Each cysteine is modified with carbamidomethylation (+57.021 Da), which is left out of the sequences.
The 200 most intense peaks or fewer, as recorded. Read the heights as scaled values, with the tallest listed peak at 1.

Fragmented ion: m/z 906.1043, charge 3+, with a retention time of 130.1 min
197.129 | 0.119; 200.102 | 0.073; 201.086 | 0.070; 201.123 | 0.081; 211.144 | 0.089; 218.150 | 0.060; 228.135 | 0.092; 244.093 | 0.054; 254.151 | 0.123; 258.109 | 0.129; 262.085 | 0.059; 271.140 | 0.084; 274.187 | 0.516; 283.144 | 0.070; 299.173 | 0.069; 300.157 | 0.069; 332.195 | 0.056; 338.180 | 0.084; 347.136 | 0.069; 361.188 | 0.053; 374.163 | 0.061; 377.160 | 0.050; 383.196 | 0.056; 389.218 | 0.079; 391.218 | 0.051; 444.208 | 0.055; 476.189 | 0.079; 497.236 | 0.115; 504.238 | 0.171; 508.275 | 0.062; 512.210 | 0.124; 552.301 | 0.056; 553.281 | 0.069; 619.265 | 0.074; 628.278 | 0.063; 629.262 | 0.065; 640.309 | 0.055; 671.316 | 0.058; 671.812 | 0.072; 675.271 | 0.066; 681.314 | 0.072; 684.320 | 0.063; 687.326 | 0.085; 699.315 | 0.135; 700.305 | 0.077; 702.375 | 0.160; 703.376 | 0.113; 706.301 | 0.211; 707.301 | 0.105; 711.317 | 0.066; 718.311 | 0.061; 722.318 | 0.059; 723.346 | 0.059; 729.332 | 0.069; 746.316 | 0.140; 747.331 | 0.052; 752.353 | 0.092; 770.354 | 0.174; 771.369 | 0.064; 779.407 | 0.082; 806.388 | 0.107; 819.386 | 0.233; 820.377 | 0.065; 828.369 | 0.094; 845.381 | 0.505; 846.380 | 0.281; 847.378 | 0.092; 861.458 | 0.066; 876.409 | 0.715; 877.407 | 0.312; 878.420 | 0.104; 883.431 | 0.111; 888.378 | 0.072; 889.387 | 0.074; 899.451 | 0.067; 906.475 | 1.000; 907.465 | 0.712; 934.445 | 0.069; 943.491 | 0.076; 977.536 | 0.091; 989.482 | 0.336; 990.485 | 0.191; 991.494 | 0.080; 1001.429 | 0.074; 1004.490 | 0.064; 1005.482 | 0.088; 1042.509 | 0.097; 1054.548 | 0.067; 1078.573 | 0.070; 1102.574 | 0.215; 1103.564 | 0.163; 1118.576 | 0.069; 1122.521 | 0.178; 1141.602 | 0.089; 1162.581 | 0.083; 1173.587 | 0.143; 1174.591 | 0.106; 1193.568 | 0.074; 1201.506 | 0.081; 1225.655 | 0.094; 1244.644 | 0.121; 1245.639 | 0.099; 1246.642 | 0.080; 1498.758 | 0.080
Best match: AQAM[Oxidation]QEAVPVGEGGMAAILGLSDDDVR
Match confidence: 0.99
Chemical formula: C112H186N32O42S2 | Matched intensity: 43% | Bonds covered: 16 of 26 | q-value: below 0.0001 | Protein match: Malonyl CoA-acyl carrier protein transacylase (fabD, Q1LKM0) | Location: 116-142 | Protein's organism: Cupriavidus metallidurans
Peaks accounted for:
200.102: b2
244.093: internal GEG
254.151: internal PVG
271.140: b3
274.187: y2
300.157: internal EAV
347.136: internal QAM[Oxidation]
389.218: y3
497.236: internal PVGEGG
504.238: y4
619.265: y5
675.271: b6
706.301: y6
707.301: y6 13C
746.316: b7
819.386: y7
828.369: b8-NH3
845.381: b8
846.380: b8 13C
847.378: b8 13C2
876.409: y8
877.407: y8 13C
989.482: y9
990.485: y9 13C
991.494: y9 13C2
1102.574: y10
1173.587: y11
1174.591: y11 13C
1244.644: y12
1245.639: y12 13C
1246.642: y12 13C2

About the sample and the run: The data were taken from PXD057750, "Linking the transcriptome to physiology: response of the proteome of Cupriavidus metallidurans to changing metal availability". Species of origin: Cupriavidus metallidurans CH34. Recorded for this sample: medium: Tris-buffered mineral salt medium with sodium gluconate. The proteins had been digested by trypsin. MS instrument: Orbitrap Exploris 480 | fragmentation: HCD.